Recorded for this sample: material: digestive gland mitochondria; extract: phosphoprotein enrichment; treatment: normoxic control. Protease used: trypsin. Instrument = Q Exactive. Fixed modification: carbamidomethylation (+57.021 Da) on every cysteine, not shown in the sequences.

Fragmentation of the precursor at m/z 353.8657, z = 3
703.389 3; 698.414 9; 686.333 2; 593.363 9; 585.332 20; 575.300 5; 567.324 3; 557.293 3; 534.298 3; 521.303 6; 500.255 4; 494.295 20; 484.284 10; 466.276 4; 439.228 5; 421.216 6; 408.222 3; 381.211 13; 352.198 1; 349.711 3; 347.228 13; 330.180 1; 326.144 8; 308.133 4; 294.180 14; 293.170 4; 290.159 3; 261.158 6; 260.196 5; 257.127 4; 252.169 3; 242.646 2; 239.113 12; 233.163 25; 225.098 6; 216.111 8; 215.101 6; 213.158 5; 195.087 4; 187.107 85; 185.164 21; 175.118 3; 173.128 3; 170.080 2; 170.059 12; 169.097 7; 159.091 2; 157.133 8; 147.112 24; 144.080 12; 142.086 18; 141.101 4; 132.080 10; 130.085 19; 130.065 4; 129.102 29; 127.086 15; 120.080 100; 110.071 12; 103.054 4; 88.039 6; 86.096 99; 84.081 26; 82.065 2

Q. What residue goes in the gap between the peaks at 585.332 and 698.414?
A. The observed gap, 113.082, agrees with the residue mass of leucine or isoleucine (L/I), 113.084.

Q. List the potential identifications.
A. DVFLTHSLK
Confidence in the match: 99%
Competing matches: n/a

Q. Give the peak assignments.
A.
imm. K-NH3 84.081
imm. L/I 86.096
a1 88.039
imm. H 110.071
imm. F 120.080
y1-H2O 129.102
y1-NH3 130.085
y1 147.112
a2 187.107
b2 215.101
HS internal 225.098
FL-CO internal 233.163
TH internal 239.113
y4++ 242.646
y2 260.196
FL internal 261.158
y5++ 293.170
THS-H2O internal 308.133
THS internal 326.144
y3 347.228
y6++ 349.711
LTH internal 352.198
LTHS internal 439.228
y4-H2O 466.276
y4 484.284
y5-H2O 567.324
y5 585.332
y6 698.414

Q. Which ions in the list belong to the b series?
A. b2.

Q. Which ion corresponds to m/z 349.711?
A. That's y6++ at m/z 349.711, in other words the last 6 residues (LTHSLK), charge 2+.